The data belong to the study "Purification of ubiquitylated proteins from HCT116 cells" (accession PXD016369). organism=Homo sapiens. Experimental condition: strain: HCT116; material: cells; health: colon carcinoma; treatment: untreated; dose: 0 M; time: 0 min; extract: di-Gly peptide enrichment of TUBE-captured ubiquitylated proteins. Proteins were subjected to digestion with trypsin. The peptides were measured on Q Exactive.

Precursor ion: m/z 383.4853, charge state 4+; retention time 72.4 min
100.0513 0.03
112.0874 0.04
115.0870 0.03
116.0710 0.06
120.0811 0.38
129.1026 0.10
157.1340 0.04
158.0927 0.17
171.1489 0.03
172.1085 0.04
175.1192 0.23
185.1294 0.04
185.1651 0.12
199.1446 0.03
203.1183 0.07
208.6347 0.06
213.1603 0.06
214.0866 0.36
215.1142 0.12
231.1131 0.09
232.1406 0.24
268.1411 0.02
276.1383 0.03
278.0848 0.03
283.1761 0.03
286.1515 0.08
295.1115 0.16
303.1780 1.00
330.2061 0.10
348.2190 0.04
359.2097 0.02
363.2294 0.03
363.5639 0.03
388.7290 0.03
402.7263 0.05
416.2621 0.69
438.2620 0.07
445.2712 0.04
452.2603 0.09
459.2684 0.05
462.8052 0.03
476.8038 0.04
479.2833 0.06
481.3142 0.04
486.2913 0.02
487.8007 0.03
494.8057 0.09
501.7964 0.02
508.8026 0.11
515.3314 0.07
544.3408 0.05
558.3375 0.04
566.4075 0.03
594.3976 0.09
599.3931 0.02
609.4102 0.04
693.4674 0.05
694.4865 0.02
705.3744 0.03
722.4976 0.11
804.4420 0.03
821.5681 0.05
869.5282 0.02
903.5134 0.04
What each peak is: [(175.12, "y1+"), (232.14, "y2+"), (303.18, "y3+"), (416.26, "y4+"), (208.63, "y4++"), (515.33, "y5+"), (295.11, "b2+"), (705.37, "b6+"), (804.44, "b7+"), (402.73, "b7++"), (903.51, "b8+"), (452.26, "b8++"), (508.80, "b9++"), (558.34, "b10++"), (158.09, "y1-NH3+"), (215.11, "y2-NH3+"), (286.15, "y3-NH3+"), (231.11, "b2-CH4SO+"), (359.21, "b3-CH4SO+"), (157.13, "internal LA-CO"), (171.15, "internal VV-CO"), (185.13, "internal LA"), (185.17, "internal VL-CO"), (199.14, "internal VV"), (213.16, "internal VL"), (276.14, "internal M(+15.99)K"), (283.18, "internal KPG"), (481.31, "internal PGKVV"), (594.40, "internal PGKVVL"), (112.09, "immonium R-NH3"), (120.08, "immonium F")]
Plausible peptides: {"FM(+15.99)KPGKVVLVLAGR": "99%"}
Modified residues: oxidation on M2; Calculated monoisotopic mass: 1529.9116 Da; Intensity explained: 70%; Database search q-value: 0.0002; Protein: Large ribosomal subunit protein eL27 (RPL27, P61353); Location: 4-17; Organism: Homo sapiens